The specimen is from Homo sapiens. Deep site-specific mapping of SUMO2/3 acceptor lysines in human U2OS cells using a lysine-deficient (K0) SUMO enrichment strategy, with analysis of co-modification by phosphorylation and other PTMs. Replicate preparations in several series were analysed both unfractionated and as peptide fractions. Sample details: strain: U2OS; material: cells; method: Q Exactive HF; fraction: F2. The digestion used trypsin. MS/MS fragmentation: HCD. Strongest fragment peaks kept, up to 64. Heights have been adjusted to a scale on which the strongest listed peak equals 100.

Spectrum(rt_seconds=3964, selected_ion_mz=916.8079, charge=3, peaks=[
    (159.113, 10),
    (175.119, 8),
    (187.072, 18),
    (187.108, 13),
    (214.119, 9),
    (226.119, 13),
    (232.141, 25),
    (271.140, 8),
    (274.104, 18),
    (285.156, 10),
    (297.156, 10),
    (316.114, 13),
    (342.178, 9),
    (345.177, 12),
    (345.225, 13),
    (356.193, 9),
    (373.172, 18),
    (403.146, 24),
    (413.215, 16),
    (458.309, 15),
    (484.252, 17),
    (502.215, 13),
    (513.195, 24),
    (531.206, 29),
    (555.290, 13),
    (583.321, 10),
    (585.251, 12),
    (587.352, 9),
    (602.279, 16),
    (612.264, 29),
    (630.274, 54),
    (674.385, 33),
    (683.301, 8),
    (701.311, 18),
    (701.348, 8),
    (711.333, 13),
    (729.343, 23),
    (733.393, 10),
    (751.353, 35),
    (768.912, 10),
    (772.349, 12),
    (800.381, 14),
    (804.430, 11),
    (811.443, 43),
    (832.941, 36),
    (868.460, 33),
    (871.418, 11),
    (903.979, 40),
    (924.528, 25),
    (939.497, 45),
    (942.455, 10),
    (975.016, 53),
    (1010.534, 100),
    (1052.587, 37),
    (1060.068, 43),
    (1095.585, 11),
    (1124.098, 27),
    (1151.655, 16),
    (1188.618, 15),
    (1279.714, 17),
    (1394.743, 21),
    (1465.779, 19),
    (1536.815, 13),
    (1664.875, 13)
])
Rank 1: VSGEEGAVAAAAAGAAADQVQLHSELLGR
Probability: 0.99
Elemental formula: C115H190N36O42
Calculated monoisotopic mass: 2747.3838 Da
Precursor error: +6.6 ppm
Share of listed intensity explained: 84%
Cleavages seen: 26 of 28
Protein match: Homeobox protein SIX4 (SIX4, Q9UIU6)
Residues: 65-93
Order not fixed by the main ion series: V1-S2, G3-E4
Annotation: [(1010.534, "y21++"), (630.274, "b7+"), (975.016, "y20++"), (939.497, "y19++"), (1060.068, "y22++"), (811.443, "y7+"), (903.979, "y18++"), (1052.587, "y9+"), (832.941, "y16++"), (868.460, "y17++"), (674.385, "y6+"), (612.264, "b7-H2O+"), (1124.098, "y24++"), (232.141, "y2+"), (924.528, "y8+"), (403.146, "internal SGEE"), (729.343, "b8+"), (1394.743, "y12+"), (1465.779, "y13+"), (187.072, "internal GE"), (274.104, "internal SGE"), (373.172, "b4+"), (1279.714, "y11+"), (1151.655, "y10+"), (602.279, "a7+"), (458.309, "y4+"), (1188.618, "y25++"), (800.381, "b9+"), (187.108, "b2+"), (226.119, "b3-H2O+"), (1536.815, "y14+"), (316.114, "internal GEE"), (345.225, "y3+"), (502.215, "b5+"), (711.333, "b8-H2O+"), (1664.875, "y16+"), (345.177, "a4+"), (871.418, "b10+"), (804.430, "y15++"), (1095.585, "y23++"), (942.455, "b11+"), (285.156, "internal AAAA"), (768.912, "y14++"), (733.393, "y13++"), (159.113, "a2+"), (356.193, "internal QVQ"), (214.119, "internal AAA"), (587.352, "y5+"), (175.119, "y1+"), (271.140, "internal AAAG"), (701.348, "a8+")]